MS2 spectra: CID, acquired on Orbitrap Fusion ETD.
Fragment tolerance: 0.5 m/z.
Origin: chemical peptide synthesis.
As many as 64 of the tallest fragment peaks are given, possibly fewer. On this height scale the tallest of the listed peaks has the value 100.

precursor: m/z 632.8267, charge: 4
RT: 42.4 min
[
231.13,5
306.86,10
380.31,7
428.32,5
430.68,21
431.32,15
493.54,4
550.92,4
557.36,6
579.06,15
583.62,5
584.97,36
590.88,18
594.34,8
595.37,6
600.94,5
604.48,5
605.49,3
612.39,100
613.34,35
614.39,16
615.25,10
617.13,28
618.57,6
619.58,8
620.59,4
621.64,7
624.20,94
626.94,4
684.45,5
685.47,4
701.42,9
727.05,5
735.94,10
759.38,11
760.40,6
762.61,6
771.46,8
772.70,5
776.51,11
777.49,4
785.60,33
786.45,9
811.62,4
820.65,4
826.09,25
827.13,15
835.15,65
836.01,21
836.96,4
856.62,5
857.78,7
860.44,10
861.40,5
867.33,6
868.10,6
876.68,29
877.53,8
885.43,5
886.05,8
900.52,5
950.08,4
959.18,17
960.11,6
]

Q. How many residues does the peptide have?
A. Peptide length = 22 residues.

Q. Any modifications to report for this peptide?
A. Yes. Modification entry: oxidation on M16.

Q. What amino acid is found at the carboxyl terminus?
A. Lysine, symbol K.

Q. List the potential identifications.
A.
1. ENKEEELIDKLEVVTM(ox)PSPSPK: 99%

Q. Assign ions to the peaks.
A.
612.39 → y6
835.15 → b14(2+)
613.34 → y6 isotope
785.60 → b13(2+)
876.68 → b15-18(2+) or y16-18(2+)
826.09 → b14-18(2+)
430.68 → y8(2+)
590.88 → y16(3+) or b15(3+)
959.18 → b16(2+)
759.38 → y7 or b6
776.51 → b13-18(2+)
860.44 → y8
735.94 → b12(2+)
306.86 → y6(2+) or b5-18(2+)
701.42 → b18(3+)
428.32 → y4
861.40 → y8 isotope

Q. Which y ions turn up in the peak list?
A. y4, y6 and y8.